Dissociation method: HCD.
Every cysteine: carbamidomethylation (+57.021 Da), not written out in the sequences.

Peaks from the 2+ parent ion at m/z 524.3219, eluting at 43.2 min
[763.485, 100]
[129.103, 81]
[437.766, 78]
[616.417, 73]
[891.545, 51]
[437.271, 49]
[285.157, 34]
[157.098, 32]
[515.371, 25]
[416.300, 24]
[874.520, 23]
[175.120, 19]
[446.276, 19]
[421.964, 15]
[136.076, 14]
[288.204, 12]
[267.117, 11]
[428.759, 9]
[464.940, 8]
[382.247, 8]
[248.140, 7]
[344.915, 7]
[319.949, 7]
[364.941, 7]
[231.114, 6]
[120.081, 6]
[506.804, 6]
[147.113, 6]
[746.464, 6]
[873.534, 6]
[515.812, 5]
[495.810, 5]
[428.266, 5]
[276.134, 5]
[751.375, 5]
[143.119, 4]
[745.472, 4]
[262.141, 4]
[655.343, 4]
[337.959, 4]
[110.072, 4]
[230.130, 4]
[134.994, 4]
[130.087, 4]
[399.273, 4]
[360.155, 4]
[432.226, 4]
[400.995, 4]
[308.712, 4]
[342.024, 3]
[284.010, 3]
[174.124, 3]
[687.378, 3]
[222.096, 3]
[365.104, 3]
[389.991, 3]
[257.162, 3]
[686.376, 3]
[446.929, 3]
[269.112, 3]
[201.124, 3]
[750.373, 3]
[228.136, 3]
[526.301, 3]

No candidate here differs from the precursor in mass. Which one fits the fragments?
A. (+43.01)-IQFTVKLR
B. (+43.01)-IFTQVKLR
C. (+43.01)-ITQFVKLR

A, namely (+43.01)-IQFTVKLR.

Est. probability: 0.99
Fragment assignments:
120.081  imm F
129.103  a1
157.098  b1
175.120  y1
201.124  TV internal
248.140  QF-CO internal
257.162  a2
276.134  QF internal
285.157  b2
288.204  y2
308.712  y5^2+
382.247  y6^2+
399.273  y3-NH3
416.300  y3
432.226  b3
437.766  y7-NH3^2+
446.276  y7^2+
515.371  y4
515.812  precursor-NH3^2+
616.417  y5
745.472  y6-H2O
746.464  y6-NH3
763.485  y6
874.520  y7-NH3
891.545  y7